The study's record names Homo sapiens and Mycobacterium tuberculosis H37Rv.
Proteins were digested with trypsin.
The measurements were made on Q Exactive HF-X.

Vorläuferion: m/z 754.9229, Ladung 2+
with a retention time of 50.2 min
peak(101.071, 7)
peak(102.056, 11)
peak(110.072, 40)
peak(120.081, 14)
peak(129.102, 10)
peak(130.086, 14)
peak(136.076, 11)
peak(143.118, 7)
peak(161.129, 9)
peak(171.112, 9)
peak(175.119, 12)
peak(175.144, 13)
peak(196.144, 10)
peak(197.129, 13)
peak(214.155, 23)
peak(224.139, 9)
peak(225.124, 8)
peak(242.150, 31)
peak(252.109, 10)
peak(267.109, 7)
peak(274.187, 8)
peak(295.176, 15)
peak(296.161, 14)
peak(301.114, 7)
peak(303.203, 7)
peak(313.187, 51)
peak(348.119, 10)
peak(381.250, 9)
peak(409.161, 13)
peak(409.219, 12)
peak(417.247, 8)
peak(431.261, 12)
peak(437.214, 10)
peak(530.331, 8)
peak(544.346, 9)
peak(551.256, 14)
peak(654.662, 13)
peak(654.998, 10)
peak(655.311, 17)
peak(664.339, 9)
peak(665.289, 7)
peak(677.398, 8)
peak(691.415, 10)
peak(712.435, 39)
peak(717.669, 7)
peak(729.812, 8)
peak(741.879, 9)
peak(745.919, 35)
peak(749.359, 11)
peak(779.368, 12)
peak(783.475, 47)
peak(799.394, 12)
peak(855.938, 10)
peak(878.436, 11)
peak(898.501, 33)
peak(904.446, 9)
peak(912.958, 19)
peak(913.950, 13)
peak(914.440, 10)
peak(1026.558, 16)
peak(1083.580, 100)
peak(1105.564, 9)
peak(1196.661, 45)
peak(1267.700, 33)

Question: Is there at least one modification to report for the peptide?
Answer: Nope.

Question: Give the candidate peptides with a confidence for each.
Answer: QLAIGQDAPIEVVR
Confidence: 0.99

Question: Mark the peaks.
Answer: 1083.580 = y10 | 313.187 = b3 | 783.475 = y7 | 1196.661 = y11 | 712.435 = y6 | 745.919 = p-18^2 | 1267.700 = y12 | 898.501 = y8 | 242.150 = b2 | 214.155 = a2 | 1026.558 = y9 | 295.176 = b3-18 | 296.161 = b3-17 | 175.119 = y1 | 102.056 = E immonium | 224.139 = b2-18 | 171.112 = int. IG | 274.187 = y2 | 225.124 = b2-17 | 143.118 = int. IG-28 | 101.071 = a1 | 301.114 = int. GQD

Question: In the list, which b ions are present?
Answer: b2 and b3.

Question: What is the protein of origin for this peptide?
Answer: Probable serine protease HtrA1 (htrA1, O06291, Mycobacterium tuberculosis), residues 499 to 512.